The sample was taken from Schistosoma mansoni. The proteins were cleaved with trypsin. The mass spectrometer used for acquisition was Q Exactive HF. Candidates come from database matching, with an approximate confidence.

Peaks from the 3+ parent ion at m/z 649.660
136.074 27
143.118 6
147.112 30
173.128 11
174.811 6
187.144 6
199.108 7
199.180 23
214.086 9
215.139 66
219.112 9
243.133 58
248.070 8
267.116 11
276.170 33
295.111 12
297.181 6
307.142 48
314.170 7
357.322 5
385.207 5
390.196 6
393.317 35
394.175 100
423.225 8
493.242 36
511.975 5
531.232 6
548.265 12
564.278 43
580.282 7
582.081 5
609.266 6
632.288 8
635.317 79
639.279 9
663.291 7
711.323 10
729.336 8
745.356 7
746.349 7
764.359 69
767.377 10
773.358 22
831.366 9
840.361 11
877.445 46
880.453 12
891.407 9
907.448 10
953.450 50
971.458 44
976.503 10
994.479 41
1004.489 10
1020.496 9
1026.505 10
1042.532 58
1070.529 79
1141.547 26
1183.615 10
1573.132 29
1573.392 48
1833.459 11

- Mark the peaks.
  147.112	y1
307.142	y2
394.175	y3
493.242	y4
564.278	y5
635.317	y6
764.359	y7
877.445	y8
976.503	y9
243.133	b2
773.358	b6
971.458	b8
1070.529	b9
1183.615	b10
746.349	y7-H2O
953.450	b8-H2O
215.139	a2
1042.532	a9
199.108	internal PT
248.070	internal SC[Carbamidomethyl]
314.170	internal LEA
385.207	internal LEAA
531.232	internal EMNR

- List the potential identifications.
  LEMNREPTVLEAAVSC[Carbamidomethyl]K
ID confidence: 0.99

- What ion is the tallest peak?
  The ion observed at m/z 394.175 is y3. It represents the last 3 residues (SCK), charge 1+.

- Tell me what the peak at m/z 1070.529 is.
  m/z 1070.529: b9, the first 9 residues (LEMNREPTV), charge 1+.

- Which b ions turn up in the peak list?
  b2, b6, b8, b9 and b10.